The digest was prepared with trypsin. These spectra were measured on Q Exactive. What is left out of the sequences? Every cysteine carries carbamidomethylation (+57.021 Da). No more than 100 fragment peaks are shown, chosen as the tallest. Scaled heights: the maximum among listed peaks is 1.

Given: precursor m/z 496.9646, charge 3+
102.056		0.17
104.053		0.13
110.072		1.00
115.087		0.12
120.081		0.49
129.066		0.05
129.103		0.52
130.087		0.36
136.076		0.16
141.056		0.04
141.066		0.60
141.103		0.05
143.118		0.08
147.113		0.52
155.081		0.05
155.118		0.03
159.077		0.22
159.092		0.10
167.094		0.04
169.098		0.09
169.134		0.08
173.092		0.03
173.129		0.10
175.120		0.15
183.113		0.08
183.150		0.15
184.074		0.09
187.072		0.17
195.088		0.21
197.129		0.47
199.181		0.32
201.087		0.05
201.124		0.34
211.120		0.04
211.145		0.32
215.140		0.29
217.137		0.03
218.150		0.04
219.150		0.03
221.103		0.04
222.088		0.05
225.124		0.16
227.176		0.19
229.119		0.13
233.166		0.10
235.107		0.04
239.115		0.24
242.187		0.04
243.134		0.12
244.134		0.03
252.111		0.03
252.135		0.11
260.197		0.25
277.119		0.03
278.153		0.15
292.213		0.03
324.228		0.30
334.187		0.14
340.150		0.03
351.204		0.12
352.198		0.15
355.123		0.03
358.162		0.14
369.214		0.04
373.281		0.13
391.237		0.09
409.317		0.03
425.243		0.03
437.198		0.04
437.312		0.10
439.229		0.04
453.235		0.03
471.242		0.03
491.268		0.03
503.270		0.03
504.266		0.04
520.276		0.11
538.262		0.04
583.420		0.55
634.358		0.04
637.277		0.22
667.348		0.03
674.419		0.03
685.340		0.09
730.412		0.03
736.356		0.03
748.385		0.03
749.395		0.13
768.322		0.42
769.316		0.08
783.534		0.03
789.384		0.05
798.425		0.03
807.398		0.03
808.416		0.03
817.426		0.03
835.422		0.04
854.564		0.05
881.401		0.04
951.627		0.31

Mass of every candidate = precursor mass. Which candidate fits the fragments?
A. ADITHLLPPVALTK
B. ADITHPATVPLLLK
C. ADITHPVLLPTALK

Best fit: B
Matched b and y ions stand at 4 for A, 11 for B and 6 for C.

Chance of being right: 0.99
Annotated peaks:
- 110.072: immonium H
- 129.103: y1-H2O
- 130.087: y1-NH3
- 147.113: y1
- 159.077: a2
- 187.072: b2
- 242.187: y2-H2O
- 260.197: y2
- 292.213: y5^2
- 324.228: internal PLL
- 334.187: internal ITH-H2O
- 352.198: internal ITH
- 369.214: internal PATV
- 373.281: y3
- 437.312: internal PLLL
- 538.262: b5
- 583.420: y5
- 783.534: y7
- 789.384: b8-H2O
- 807.398: b8
- 854.564: y8
- 951.627: y9